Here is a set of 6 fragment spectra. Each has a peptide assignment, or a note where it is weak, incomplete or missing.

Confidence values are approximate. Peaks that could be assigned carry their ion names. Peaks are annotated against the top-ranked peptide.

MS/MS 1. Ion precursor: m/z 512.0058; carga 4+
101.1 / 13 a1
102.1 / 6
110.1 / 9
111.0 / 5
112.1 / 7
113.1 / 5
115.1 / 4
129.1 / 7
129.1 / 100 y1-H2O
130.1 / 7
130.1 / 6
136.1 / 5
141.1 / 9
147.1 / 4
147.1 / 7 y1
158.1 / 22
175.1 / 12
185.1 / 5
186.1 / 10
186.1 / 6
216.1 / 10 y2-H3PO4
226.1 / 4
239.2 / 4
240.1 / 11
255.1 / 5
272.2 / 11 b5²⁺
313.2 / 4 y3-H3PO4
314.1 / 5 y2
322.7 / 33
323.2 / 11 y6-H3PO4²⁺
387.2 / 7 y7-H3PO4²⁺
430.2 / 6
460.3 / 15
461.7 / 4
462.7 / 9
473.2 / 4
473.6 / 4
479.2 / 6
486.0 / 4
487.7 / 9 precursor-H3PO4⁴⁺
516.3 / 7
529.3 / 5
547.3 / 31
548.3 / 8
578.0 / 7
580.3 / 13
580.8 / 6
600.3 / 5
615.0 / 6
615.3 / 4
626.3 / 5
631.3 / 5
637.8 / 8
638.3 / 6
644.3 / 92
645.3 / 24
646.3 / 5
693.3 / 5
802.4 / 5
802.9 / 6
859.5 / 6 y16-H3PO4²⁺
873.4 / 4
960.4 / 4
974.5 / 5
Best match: KTAIEDSIQTSKM[+15.9949]GKPS[+79.9663]K
Chance of being right: 0.70
Could also be: KTAIEDSIQTS[+79.9663]KM[+15.9949]GKPSK 0.15; KTAIEDSIQT[+79.9663]SKM[+15.9949]GKPSK 0.05
The fragments leave the site open.

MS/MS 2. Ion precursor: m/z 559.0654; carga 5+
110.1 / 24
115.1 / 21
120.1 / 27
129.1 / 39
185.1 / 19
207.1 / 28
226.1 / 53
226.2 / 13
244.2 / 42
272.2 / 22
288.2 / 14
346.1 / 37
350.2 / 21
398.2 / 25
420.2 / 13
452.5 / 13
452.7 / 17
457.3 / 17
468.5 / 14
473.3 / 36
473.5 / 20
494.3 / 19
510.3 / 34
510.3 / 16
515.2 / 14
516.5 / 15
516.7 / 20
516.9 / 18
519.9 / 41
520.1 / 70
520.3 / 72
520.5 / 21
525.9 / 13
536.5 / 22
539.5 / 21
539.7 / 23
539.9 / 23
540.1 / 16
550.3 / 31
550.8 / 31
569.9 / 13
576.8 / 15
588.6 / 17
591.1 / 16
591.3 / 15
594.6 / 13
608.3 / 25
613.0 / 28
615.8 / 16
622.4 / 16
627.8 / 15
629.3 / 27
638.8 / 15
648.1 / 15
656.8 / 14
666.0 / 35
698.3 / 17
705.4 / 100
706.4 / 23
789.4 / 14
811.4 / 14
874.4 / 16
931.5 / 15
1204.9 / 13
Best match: no confident match

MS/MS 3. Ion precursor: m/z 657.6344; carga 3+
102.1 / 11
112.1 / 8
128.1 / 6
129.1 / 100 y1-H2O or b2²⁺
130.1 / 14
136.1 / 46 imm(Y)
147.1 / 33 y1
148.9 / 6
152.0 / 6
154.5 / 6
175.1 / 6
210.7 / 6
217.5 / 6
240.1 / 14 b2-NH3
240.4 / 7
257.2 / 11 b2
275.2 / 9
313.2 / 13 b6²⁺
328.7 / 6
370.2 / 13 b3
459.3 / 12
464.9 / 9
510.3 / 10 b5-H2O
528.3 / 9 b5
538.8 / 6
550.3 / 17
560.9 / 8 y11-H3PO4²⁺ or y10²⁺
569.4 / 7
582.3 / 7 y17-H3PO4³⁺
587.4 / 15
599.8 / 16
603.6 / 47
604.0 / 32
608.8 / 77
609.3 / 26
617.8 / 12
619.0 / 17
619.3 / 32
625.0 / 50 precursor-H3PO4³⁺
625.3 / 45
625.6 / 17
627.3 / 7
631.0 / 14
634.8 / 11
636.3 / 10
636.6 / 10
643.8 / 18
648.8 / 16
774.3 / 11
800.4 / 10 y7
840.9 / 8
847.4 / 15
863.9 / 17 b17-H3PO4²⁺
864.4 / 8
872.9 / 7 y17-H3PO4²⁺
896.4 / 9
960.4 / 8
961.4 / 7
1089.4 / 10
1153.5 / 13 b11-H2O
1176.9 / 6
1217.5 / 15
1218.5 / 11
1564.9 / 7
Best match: QKLASPQPSYAADANDS[+79.9663]K
Chance of being right: 0.45
Could also be: QKLASPQPSY[+79.9663]AADANDSK 0.40; QKLASPQPS[+79.9663]YAADANDSK 0.15
The fragments leave the site open.

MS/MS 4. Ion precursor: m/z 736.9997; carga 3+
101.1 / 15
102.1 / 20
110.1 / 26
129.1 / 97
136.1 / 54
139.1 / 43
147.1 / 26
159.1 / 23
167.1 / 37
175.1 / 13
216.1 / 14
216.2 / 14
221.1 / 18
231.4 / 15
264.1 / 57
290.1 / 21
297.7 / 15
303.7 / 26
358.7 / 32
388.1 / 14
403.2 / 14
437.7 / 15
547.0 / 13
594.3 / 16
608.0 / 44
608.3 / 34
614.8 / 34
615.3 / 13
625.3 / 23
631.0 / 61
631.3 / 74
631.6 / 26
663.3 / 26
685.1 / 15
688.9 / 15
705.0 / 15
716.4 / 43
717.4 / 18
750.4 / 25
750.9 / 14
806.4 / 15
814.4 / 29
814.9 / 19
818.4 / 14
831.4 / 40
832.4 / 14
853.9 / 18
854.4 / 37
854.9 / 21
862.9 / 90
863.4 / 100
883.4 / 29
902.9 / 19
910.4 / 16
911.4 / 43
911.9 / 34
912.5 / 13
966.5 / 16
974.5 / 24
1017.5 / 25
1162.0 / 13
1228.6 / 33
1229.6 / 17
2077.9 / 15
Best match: no peptide assigned

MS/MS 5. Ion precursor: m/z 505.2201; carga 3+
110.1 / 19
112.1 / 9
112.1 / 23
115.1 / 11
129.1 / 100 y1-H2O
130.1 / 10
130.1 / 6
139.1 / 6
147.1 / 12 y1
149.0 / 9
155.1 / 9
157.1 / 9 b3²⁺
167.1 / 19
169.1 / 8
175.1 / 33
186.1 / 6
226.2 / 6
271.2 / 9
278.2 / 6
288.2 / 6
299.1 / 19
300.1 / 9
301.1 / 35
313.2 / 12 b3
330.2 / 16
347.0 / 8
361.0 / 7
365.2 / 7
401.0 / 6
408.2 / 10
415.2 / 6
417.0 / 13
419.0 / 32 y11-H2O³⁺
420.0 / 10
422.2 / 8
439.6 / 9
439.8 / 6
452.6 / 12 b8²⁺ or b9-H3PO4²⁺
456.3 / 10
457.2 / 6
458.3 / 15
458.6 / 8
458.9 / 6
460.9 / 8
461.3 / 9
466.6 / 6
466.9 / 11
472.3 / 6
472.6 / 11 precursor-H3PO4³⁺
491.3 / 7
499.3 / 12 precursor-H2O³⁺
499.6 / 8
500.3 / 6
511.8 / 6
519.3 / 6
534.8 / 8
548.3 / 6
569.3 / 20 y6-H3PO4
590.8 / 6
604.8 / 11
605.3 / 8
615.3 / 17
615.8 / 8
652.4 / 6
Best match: KLATAT[+79.9663]T[+79.9663]GPS[+79.9663]KAK
Chance of being right: 0.40
Could also be: KLAT[+79.9663]ATT[+79.9663]GPS[+79.9663]KAK 0.30; KLAT[+79.9663]AT[+79.9663]TGPS[+79.9663]KAK 0.25
The fragments leave the site open.

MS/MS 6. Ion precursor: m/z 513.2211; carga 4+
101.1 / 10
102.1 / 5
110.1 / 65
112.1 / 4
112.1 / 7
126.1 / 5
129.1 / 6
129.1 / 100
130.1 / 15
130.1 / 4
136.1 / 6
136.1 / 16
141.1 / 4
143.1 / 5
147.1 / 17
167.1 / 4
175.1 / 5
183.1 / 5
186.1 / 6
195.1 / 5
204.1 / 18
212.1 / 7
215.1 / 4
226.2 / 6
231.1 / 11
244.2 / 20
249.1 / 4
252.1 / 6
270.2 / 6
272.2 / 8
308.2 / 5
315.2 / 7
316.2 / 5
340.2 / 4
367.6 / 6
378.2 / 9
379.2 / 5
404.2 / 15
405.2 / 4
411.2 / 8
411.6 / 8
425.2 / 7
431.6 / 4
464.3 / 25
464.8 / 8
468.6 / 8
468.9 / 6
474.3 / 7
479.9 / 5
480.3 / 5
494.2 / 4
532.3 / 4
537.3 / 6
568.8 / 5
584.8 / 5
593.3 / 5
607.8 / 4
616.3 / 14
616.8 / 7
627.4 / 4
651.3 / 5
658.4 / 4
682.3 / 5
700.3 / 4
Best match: no peptide assigned

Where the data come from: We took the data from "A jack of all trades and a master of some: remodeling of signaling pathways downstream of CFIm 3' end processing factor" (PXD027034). Material from Homo sapiens was analysed. MS used: Q Exactive HF. Fragment tolerance: 0.5 m/z.